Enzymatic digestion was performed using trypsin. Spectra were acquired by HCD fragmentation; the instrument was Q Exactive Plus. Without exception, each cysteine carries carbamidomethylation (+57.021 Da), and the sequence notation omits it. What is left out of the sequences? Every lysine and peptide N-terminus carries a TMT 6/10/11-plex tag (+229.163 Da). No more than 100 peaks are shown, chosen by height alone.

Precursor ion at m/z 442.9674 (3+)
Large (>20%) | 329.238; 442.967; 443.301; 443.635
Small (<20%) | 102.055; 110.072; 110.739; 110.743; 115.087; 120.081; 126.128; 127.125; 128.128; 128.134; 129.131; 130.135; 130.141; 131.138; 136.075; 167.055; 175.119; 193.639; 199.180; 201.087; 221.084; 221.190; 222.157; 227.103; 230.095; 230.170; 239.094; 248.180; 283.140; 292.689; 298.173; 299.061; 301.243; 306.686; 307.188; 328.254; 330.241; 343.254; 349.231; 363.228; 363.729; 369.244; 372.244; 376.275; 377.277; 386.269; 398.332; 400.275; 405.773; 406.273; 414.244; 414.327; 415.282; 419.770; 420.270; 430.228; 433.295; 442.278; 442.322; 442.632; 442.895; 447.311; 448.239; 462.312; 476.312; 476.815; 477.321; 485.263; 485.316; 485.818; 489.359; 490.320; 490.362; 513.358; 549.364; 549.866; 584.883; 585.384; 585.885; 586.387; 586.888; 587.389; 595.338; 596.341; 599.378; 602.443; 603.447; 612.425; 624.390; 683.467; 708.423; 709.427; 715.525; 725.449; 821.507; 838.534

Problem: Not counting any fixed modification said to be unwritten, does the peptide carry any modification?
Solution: No modification to report.

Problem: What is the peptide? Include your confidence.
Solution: {"RPELLIK": 0.98}

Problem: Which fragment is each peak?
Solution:
442.967	parent^3+
443.301	parent^3+ isotope
443.635	parent^3+ 2nd isotope
376.275	y1
489.359	y2
126.128	reporter
230.170	intact tag
127.125	reporter
130.135	reporter
306.686	b3^2+
131.138	reporter
129.131	reporter
130.141	reporter
128.134	reporter
602.443	y3
595.338	b3-NH3
708.423	b4-NH3
419.770	b5^2+
377.277	y1 isotope
490.362	y2 isotope
193.639	b1^2+
307.188	b3^2+ isotope
715.525	y4
363.228	b4^2+
102.055	immonium E
476.312	b6^2+
821.507	b5-NH3
838.534	b5
603.447	y3 isotope
128.128	reporter
596.341	b3-NH3 isotope
462.312	y6-H2O^2+
709.427	b4-NH3 isotope
386.269	b1
420.270	b5^2+ isotope
298.173	b3-NH3^2+
476.815	b6^2+ isotope
725.449	b4
363.729	b4^2+ isotope

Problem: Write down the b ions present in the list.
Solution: b1, b3, b4, b5 and b6.

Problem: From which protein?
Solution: Class II aldolase/adducin N-terminal domain-containing protein (E8L03_15680, A0ABX6NKY1), residues 247 to 253 (not unique: other genes encoding it, 1).

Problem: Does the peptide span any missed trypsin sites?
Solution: Count: 0.

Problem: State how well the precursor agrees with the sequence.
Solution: The theoretical m/z is 442.9673, which gives an error of +0.2 ppm.